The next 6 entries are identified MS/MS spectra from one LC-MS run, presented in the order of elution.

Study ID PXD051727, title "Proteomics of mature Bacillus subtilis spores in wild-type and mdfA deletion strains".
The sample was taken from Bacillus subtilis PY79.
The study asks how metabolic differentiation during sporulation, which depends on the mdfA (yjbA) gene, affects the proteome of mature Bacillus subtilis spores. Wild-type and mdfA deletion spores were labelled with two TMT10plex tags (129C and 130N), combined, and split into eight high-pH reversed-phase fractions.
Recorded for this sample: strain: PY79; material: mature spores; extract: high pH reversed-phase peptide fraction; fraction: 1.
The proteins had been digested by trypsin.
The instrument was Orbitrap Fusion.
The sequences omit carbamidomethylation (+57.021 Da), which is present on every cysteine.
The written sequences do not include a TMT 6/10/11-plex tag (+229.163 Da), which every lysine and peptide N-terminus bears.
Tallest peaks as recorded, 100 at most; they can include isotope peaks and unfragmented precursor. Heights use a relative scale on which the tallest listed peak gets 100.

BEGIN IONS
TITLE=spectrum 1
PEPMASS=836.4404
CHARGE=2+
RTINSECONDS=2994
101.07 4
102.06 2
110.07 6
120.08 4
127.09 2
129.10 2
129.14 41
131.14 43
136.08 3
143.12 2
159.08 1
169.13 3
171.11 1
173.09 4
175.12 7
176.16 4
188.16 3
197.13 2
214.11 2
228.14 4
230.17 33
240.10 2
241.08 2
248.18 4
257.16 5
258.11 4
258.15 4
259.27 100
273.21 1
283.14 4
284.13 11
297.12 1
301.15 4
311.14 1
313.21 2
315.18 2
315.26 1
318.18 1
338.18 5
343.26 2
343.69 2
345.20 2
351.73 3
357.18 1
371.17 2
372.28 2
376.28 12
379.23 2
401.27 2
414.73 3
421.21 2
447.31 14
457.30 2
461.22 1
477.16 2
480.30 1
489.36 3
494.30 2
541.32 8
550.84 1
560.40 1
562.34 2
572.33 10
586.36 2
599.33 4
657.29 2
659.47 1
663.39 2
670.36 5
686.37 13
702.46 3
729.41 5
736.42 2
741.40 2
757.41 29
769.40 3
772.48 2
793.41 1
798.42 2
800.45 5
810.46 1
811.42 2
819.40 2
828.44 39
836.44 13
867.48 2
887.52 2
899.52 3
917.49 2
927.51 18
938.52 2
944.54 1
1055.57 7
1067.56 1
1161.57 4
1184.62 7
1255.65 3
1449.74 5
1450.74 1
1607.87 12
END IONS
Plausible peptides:
* M[Oxidation]LDEAGFTDAK (90%)
Mass error: +4.3 ppm | Bonds covered: 8 of 10 | Species: Bacillus subtilis | Precursor neutral mass: 1670.866 Da
Peaks accounted for:
102.06,immonium E
120.08,immonium F
129.14,reporter ion
131.14,reporter ion
230.17,cleaved tag
376.28,y1
447.31,y2
541.32,b3-CH4SO
562.34,y3
663.39,y4
670.36,b4-CH4SO
741.40,b5-CH4SO
798.42,b6-CH4SO
810.46,y5
836.44,prec++
867.48,y6
938.52,y7
1067.56,y8
1161.57,b9-CH4SO

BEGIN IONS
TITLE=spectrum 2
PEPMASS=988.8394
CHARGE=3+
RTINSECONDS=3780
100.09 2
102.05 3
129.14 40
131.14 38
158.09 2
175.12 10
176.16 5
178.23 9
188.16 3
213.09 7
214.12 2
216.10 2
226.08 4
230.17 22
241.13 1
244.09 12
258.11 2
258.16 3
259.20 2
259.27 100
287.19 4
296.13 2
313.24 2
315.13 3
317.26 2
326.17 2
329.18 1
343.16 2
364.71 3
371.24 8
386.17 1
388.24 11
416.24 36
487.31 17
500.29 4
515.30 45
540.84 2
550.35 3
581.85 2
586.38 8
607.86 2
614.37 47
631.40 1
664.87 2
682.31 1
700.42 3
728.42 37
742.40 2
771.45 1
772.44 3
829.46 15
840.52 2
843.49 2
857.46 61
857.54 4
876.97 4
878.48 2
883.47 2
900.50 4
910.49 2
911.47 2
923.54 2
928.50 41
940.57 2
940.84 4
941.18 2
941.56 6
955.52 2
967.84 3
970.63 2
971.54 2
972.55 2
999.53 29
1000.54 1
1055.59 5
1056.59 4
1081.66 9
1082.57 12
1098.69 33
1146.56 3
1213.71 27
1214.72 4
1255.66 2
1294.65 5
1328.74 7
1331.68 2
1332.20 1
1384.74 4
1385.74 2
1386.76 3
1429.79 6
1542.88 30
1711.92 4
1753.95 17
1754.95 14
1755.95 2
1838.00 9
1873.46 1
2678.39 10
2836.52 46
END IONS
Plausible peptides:
* GEVVNEAAM[Oxidation]PDLTDDQLKELM[Oxidation]R (99%)
Mass error: -0.7 ppm | Bonds covered: 11 of 21 | Species: Bacillus subtilis | Precursor neutral mass: 2963.496 Da
Peaks accounted for:
102.05,immonium E
129.14,reporter ion
131.14,reporter ion
158.09,y1-NH3
175.12,y1
230.17,cleaved tag
258.16,y2-CH4SO
259.20,a1
287.19,b1
315.13,int. NEA
326.17,int. PDL
343.16,int. VNE
371.24,y3-CH4SO
386.17,int. NEAA
388.24,a2
416.24,b2
487.31,a3
500.29,y4-CH4SO
515.30,b3
581.85,y7++
586.38,a4
614.37,b4
700.42,a5
728.42,b5
829.46,a6
857.46,b6
857.54,y5-CH4SO
900.50,a7
910.49,b7-H2O
911.47,b7-NH3
928.50,b7
970.63,y6-CH4SO
971.54,a8
999.53,b8
1000.54,b8 isotope
1082.57,b9-CH4SO
1098.69,y7-CH4SO
1146.56,b9
1213.71,y8-CH4SO
1294.65,b11-CH4SO
1328.74,y9-CH4SO
1429.79,y10-CH4SO
1542.88,y11-CH4SO
1754.95,y13-CH4SO
1755.95,y13-CH4SO isotope

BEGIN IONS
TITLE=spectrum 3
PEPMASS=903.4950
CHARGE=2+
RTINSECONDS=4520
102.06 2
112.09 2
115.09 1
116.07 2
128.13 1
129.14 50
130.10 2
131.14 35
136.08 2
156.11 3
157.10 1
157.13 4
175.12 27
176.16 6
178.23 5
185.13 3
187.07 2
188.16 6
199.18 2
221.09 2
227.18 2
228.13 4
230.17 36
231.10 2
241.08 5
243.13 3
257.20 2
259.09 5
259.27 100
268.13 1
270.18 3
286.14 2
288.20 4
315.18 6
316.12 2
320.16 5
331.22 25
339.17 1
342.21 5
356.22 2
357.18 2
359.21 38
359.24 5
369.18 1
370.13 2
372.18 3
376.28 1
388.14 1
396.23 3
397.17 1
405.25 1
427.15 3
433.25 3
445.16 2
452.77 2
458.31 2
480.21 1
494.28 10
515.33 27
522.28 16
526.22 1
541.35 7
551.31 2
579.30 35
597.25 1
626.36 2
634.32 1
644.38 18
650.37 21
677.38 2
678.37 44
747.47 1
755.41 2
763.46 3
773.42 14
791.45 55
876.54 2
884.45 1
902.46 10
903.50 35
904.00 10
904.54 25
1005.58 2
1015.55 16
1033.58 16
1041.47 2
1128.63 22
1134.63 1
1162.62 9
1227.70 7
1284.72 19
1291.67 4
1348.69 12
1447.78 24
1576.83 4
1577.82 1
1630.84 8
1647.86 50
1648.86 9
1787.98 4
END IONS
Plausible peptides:
* EYGVLIEEEGVALR (99%)
Mass error: -1.1 ppm | Bonds covered: 12 of 13 | Species: Bacillus subtilis | Precursor neutral mass: 1804.975 Da
Peaks accounted for:
102.06,immonium E
112.09,immonium R-NH3
128.13,reporter ion
129.14,reporter ion
131.14,reporter ion
136.08,immonium Y
157.10,int. GV
157.13,int. AL-CO
175.12,y1
185.13,int. AL
187.07,int. EG
199.18,int. LI-CO
221.09,int. YG
227.18,int. LI
228.13,int. GVA
230.17,cleaved tag
231.10,int. EE-CO
241.08,int. EE-H2O
243.13,int. IE
259.09,int. EE
268.13,int. EGV-H2O
270.18,int. GVL
286.14,int. EGV
288.20,y2
316.12,int. EEG
320.16,int. YGV
331.22,a1
342.21,y3-NH3
356.22,int. LIE
357.18,int. EGVA
359.21,b1
359.24,y3
370.13,int. EEE-H2O
372.18,int. IEE
388.14,int. EEE
433.25,int. YGVL
445.16,int. EEEG
458.31,y4
494.28,a2
515.33,y5
522.28,b2
551.31,a3
579.30,b3
626.36,y6-H2O
644.38,y6
650.37,a4
678.37,b4
755.41,y7-H2O
763.46,a5
773.42,y7
791.45,b5
884.45,y8-H2O
903.50,prec++
904.00,prec++ isotope
1005.58,a7
1015.55,y9
1033.58,b7
1128.63,y10
1134.63,a8
1162.62,b8
1227.70,y11
1284.72,y12
1291.67,b9
1348.69,b10

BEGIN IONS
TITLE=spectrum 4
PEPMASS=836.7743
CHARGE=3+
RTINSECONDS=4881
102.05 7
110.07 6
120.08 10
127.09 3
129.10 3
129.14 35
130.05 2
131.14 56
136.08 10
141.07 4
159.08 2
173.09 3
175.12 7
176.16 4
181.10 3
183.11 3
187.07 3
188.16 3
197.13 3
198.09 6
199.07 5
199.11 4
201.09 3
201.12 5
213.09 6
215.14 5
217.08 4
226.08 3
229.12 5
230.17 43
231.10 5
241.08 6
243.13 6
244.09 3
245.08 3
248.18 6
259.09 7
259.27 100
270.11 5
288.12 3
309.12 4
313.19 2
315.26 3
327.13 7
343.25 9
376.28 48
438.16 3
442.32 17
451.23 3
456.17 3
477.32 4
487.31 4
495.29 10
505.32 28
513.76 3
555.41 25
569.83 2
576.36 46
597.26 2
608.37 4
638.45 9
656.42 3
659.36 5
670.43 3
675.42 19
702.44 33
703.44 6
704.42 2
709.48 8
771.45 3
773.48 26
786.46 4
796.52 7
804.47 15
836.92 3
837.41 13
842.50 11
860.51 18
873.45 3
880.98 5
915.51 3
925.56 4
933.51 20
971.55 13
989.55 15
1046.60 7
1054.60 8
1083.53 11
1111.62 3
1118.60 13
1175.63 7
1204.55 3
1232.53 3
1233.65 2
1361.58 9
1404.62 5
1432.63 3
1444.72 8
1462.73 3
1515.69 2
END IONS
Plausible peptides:
* IVLM[Oxidation]ASEEGGTEIEEVAEK (99%)
Mass error: -2.9 ppm | Bonds covered: 16 of 18 | Species: Bacillus subtilis | Precursor neutral mass: 2507.301 Da
Peaks accounted for:
102.05,immonium E
129.14,reporter ion
131.14,reporter ion
141.07,int. AS-H2O
159.08,int. AS
173.09,int. AE-CO
187.07,int. EG
199.07,int. SE-H2O
201.09,int. AE
201.12,int. EV-CO
213.09,int. TE-H2O
215.14,int. EI-CO
217.08,int. SE
226.08,int. EGG-H2O
229.12,int. EV
230.17,cleaved tag
231.10,int. TE
241.08,int. EE-H2O
243.13,int. EI
244.09,int. EGG
259.09,int. EE
270.11,int. ASE-H2O
288.12,int. ASE
315.26,a1
343.25,b1
376.28,y1
442.32,b2
487.31,y2-H2O
505.32,y2
555.41,b3
576.36,y3
638.45,b4-CH4SO
675.42,y4
702.44,b4
709.48,b5-CH4SO
773.48,b5
786.46,y5-H2O
796.52,b6-CH4SO
804.47,y5
842.50,b6-H2O
860.51,b6
915.51,y6-H2O
925.56,b7-CH4SO
933.51,y6
971.55,b7-H2O
989.55,b7
1046.60,y7
1054.60,b8-CH4SO
1111.62,b9-CH4SO
1118.60,b8
1175.63,b9
1444.72,b12-H2O
1462.73,b12

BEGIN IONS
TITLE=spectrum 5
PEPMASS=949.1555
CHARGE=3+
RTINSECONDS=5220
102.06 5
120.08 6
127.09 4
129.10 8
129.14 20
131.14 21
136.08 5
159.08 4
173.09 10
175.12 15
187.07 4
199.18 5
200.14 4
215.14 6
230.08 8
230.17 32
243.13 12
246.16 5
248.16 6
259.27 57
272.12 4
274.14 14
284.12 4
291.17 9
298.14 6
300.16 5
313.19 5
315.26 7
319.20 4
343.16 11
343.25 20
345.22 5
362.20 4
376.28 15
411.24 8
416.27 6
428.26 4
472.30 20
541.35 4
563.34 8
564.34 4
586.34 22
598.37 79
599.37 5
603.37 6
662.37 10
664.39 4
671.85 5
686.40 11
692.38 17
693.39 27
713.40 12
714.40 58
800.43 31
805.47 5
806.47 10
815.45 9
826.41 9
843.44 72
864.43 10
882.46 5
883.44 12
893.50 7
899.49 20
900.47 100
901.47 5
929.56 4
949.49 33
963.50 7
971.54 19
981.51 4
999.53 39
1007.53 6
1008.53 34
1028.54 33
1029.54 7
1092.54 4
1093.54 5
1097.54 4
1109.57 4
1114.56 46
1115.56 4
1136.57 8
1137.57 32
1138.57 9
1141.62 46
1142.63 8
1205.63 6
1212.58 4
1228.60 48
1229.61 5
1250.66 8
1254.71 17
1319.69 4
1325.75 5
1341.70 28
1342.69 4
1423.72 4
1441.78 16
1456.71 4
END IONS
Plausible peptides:
* IENQEGVDNIDAILEVSDGLM[Oxidation]VAR (99%)
Mass error: +2.4 ppm | Bonds covered: 19 of 23 | Species: Bacillus subtilis | Precursor neutral mass: 2844.445 Da
Peaks accounted for:
102.06,immonium E
129.14,reporter ion
131.14,reporter ion
159.08,int. EG-CO
175.12,y1
187.07,int. EG
215.14,int. LE-CO
230.08,int. DN
230.17,cleaved tag
243.13,int. LE
246.16,y2
272.12,int. GVD
300.16,int. IDA
315.26,a1
343.16,int. DNI
343.25,b1
345.22,y3
428.26,y4-CH4SO
472.30,b2
541.35,y5-CH4SO
586.34,b3
598.37,y6-CH4SO
599.37,y6-CH4SO isotope
662.37,y6
686.40,a4
713.40,y7-CH4SO
714.40,b4
800.43,y15-H2O++
815.45,a5
826.41,b5-NH3
843.44,b5
864.43,y8
883.44,b6-NH3
899.49,y9-CH4SO
900.47,b6
901.47,b6 isotope
963.50,y9
971.54,a7
999.53,b7
1028.54,y10-CH4SO
1029.54,y10-CH4SO isotope
1092.54,y10
1097.54,b8-NH3
1114.56,b8
1115.56,b8 isotope
1141.62,y11-CH4SO
1142.63,y11-CH4SO isotope
1205.63,y11
1228.60,b9
1229.61,b9 isotope
1254.71,y12-CH4SO
1325.75,y13-CH4SO
1341.70,b10
1342.69,b10 isotope
1456.71,b11

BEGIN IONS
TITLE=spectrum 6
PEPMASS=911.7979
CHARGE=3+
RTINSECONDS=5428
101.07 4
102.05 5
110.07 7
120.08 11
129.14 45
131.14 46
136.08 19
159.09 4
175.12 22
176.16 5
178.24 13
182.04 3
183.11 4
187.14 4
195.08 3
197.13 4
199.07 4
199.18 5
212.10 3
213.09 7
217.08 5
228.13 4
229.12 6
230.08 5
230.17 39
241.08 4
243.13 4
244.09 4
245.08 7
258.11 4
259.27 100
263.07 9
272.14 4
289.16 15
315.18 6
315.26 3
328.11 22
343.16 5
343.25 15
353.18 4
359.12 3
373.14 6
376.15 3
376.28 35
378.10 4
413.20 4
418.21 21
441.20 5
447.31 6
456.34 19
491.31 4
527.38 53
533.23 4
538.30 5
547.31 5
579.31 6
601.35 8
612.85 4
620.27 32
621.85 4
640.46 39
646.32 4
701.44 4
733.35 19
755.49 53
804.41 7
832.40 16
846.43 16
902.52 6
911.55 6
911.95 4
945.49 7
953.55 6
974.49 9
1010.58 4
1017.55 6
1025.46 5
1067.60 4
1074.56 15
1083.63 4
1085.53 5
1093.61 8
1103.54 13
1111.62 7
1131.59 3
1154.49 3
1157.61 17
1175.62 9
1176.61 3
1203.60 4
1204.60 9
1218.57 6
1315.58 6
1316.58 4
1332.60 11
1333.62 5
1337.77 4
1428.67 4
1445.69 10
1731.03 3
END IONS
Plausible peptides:
* LIAIDM[Oxidation]DGTLLNDEQLISDENR (99%)
Mass error: -0.8 ppm | Bonds covered: 21 of 21 | Species: Bacillus subtilis | Precursor neutral mass: 2732.372 Da
Peaks accounted for:
101.07,immonium Q
102.05,immonium E
129.14,reporter ion
131.14,reporter ion
175.12,y1
217.08,int. DE-CO
228.13,int. LN
229.12,int. ID
230.08,int. ND
230.17,cleaved tag
244.09,int. EN
245.08,int. DE
258.11,int. EQ
263.07,int. DM[Oxidation]
272.14,y2-NH3
289.16,y2
315.26,a1
343.16,int. LND
343.25,b1
359.12,int. NDE
373.14,int. DEQ
378.10,int. DM[Oxidation]D
418.21,y3
456.34,b2
527.38,b3
533.23,y4
620.27,y5
640.46,b4
733.35,y6
755.49,b5
846.43,y7
902.52,b6
953.55,b7-CH4SO
974.49,y8
1010.58,b8-CH4SO
1017.55,b7
1074.56,b8
1085.53,y9-H2O
1103.54,y9
1111.62,b9-CH4SO
1157.61,b9-H2O
1175.62,b9
1218.57,y10
1315.58,y11-NH3
1316.58,y11-NH3 isotope
1332.60,y11
1428.67,y12-NH3
1445.69,y12